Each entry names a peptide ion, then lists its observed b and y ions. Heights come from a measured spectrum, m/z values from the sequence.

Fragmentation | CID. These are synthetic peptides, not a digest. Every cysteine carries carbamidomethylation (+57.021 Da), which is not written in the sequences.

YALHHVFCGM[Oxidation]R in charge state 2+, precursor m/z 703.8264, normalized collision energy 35
235.108  30 [b2]
311.658  30 [b5 2+]
322.154  20 [y2]
343.641  30 [y5 2+]
348.192  20 [b3]
379.176  20 [y3]
434.727  10 [b7 2+]
461.705  100 [y7 2+]
485.251  210 [b4]
530.234  280 [y8 2+]
539.206  210 [y4]
543.253  40 [b9 2+]
586.776  140 [y9 2+]
616.771  30 [b10 2+]
622.310  320 [b5]
686.275  999 [y5]
721.378  280 [b6]
785.343  240 [y6]
868.446  60 [b7]
922.402  480 [y7]
1028.477  30 [b8]
1059.461  50 [y8]
1232.534  30 [b10]

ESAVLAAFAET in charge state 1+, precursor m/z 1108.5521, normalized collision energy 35
538.251  10 [y5]
571.309  50 [b6]
609.288  30 [y6]
642.346  200 [b7]
722.372  30 [y7]
789.414  310 [b8]
821.440  20 [y8]
860.451  390 [b9]
892.477  20 [y9]
989.494  999 [b10]

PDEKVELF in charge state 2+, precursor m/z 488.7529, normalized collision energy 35
166.086  615 [y1]
213.087  192 [b2]
279.170  288 [y2]
318.192  19 [y5 2+]
342.130  230 [b3]
349.671  115 [b6 2+]
406.213  999 [b7 2+]
408.213  58 [y3]
440.227  19 [y7 2+]
470.225  423 [b4]
507.281  38 [y4]
569.293  173 [b5]
635.376  192 [y5]
698.336  365 [b6]
764.419  384 [y6]
811.420  730 [b7]
879.446  307 [y7]

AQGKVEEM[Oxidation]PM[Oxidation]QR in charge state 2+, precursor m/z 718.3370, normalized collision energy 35
484.288  500 [b5]
547.266  999 [y4]
613.330  375 [b6]
618.789  749 [y10 2+]
694.301  999 [y5]
742.373  624 [b7]
823.344  375 [y6]
889.408  624 [b8]
952.386  874 [y7]
1051.455  874 [y8]

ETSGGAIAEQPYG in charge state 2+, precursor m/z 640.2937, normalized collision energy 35
239.103  80 [y2]
336.155  589 [y3]
432.173  10 [b5]
464.214  400 [y4]
503.210  110 [b6]
593.257  230 [y5]
616.294  999 [b7]
664.294  989 [y6]
687.331  270 [b8]
777.378  210 [y7]
816.373  450 [b9]
848.415  30 [y8]
905.436  20 [y9]
944.432  739 [b10]
962.458  30 [y10]
1041.485  30 [b11]
1049.490  10 [y11]

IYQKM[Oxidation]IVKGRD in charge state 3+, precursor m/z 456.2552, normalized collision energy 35
277.155  184 [b2]
347.167  158 [y3]
397.217  158 [b6 2+]
405.213  105 [b3]
417.729  421 [y7 2+]
446.752  999 [b7 2+]
475.262  237 [y4]
481.776  263 [y8 2+]
545.805  867 [y9 2+]
574.331  53 [y5]
617.360  53 [b10 2+]
627.337  657 [y10 2+]
680.344  26 [b5]
687.415  53 [y6]
793.428  53 [b6]
834.450  26 [y7]

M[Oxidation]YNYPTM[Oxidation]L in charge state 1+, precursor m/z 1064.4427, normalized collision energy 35
311.106  20 [b2]
380.185  20 [y3]
425.149  40 [b3]
477.238  999 [y4]
588.212  190 [b4]
640.301  420 [y5]
754.344  150 [y6]
786.313  50 [b6]
917.407  20 [y7]
933.348  240 [b7]

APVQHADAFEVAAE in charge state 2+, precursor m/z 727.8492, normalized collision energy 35
219.098  20 [y2]
290.135  60 [y3]
389.203  50 [y4]
396.224  20 [b4]
469.230  20 [b9 2+]
518.246  70 [y5]
533.283  190 [b5]
583.285  789 [b11 2+]
594.270  10 [y11 2+]
604.320  30 [b6]
618.804  909 [b12 2+]
643.804  10 [y12 2+]
654.323  999 [b13 2+]
665.314  50 [y6]
692.331  40 [y13 2+]
719.347  140 [b7]
736.351  10 [y7]
790.384  90 [b8]
851.378  10 [y8]
922.415  20 [y9]
937.453  160 [b9]
1059.474  10 [y10]
1066.495  180 [b10]
1165.564  380 [b11]
1236.601  130 [b12]
1307.638  20 [b13]

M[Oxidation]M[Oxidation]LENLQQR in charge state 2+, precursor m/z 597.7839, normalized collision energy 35
175.119  50 [y1]
295.078  480 [b2]
303.178  420 [y2]
408.162  280 [b3]
431.236  749 [y3]
450.749  30 [y7 2+]
524.266  100 [y8 2+]
537.205  470 [b4]
544.320  400 [y4]
651.248  140 [b5]
658.363  829 [y5]
764.332  340 [b6]
787.406  999 [y6]
892.390  200 [b7]
900.490  929 [y7]
1020.449  150 [b8]
1047.525  40 [y8]

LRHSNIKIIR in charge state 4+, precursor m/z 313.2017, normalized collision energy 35
175.119  240 [y1]
177.132  10 [y4 3+]
201.147  430 [y3 2+]
204.129  180 [b3 2+]
241.142  20 [b6 3+]
247.645  60 [b4 2+]
252.841  100 [y6 3+]
265.195  70 [y4 2+]
270.192  190 [b2]
281.852  120 [y7 3+]
283.840  110 [b7 3+]
288.203  989 [y2]
304.667  999 [b5 2+]
321.737  330 [y5 2+]
327.538  230 [y8 3+]
359.229  80 [b9 3+]
361.209  350 [b6 2+]
378.758  130 [y6 2+]
379.572  320 [y9 3+]
401.287  749 [y3]
407.251  130 [b3]
422.274  300 [y7 2+]
425.256  240 [b7 2+]
481.798  30 [b8 2+]
490.804  30 [y8 2+]
494.283  20 [b4]
529.382  60 [y4]
538.340  10 [b9 2+]
608.326  90 [b5]
721.410  30 [b6]

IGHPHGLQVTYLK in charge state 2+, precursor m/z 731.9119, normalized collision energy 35
260.197  20 [y2]
308.172  220 [b3]
405.224  20 [b4]
423.260  40 [y3]
470.262  20 [b9 2+]
520.785  40 [b10 2+]
524.308  70 [y4]
529.803  50 [y9 2+]
542.283  60 [b5]
578.330  140 [y10 2+]
599.305  20 [b6]
602.317  120 [b11 2+]
623.376  30 [y5]
646.859  180 [y11 2+]
658.859  140 [b12 2+]
675.370  90 [y12 2+]
712.389  40 [b7]
751.435  30 [y6]
840.448  40 [b8]
864.519  30 [y7]
921.540  230 [y8]
939.516  70 [b9]
1040.564  40 [b10]
1058.599  210 [y9]
1155.652  999 [y10]
1203.627  70 [b11]
1316.711  80 [b12]

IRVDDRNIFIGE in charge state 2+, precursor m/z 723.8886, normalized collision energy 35
270.192  80 [b2]
318.166  20 [y3]
369.261  50 [b3]
378.212  40 [b6 2+]
424.735  10 [y7 2+]
435.233  120 [b7 2+]
465.234  30 [y4]
482.248  20 [y8 2+]
484.288  859 [b4]
491.775  110 [b8 2+]
539.762  20 [y9 2+]
565.309  340 [b9 2+]
578.318  20 [y5]
589.296  10 [y10 2+]
599.315  769 [b5]
621.851  320 [b10 2+]
650.362  280 [b11 2+]
667.347  80 [y11 2+]
692.361  50 [y6]
755.416  30 [b6]
848.462  879 [y7]
869.459  20 [b7]
963.489  999 [y8]
982.543  20 [b8]
1078.516  60 [y9]
1129.611  20 [b9]
1177.585  150 [y10]
1299.717  20 [b11]

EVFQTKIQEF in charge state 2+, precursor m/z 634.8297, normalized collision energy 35
229.118  120 [b2]
295.129  280 [y2]
376.187  80 [b3]
423.187  230 [y3]
423.740  40 [b7 2+]
447.240  80 [y7 2+]
487.769  90 [b8 2+]
504.245  150 [b4]
520.774  749 [y8 2+]
536.271  220 [y4]
552.290  999 [b9 2+]
570.308  70 [y9 2+]
605.293  280 [b5]
664.366  500 [y5]
733.388  160 [b6]
765.414  819 [y6]
846.472  370 [b7]
893.473  340 [y7]
974.531  819 [b8]
1040.541  460 [y8]
1103.573  170 [b9]